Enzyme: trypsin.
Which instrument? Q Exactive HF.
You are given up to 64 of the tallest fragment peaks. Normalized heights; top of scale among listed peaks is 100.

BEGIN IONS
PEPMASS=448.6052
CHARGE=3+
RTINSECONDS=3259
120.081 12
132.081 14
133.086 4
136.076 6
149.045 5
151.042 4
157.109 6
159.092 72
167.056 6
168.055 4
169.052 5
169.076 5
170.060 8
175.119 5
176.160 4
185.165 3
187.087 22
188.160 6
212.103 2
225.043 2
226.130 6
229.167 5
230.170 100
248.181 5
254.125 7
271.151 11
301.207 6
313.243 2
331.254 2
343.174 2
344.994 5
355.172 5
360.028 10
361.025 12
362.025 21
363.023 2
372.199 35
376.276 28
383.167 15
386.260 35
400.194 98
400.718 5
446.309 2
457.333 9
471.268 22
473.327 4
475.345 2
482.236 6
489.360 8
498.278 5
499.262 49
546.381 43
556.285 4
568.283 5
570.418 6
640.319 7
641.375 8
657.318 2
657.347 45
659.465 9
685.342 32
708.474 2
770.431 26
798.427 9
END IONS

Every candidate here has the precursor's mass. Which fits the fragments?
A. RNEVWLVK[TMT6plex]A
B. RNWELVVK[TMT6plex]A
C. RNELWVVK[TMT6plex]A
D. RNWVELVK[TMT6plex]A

RNEVWLVK[TMT6plex]A, candidate A. The b and y ion matches total 8 for A, 3 for B, 4 for C and 6 for D.

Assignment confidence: 98%
What each peak is:
159.092 → imm(W)
230.170 → tag ion
254.125 → b2-17
271.151 → b2
343.174 → b5(2+)
372.199 → a3
383.167 → b3-17
400.194 → b3
457.333 → VK[TMT6plex] internal
471.268 → a4
482.236 → b4-17
499.262 → b4
546.381 → y3
570.418 → LVK[TMT6plex] internal
657.347 → a5
659.465 → y4
685.342 → b5
770.431 → a6
798.427 → b6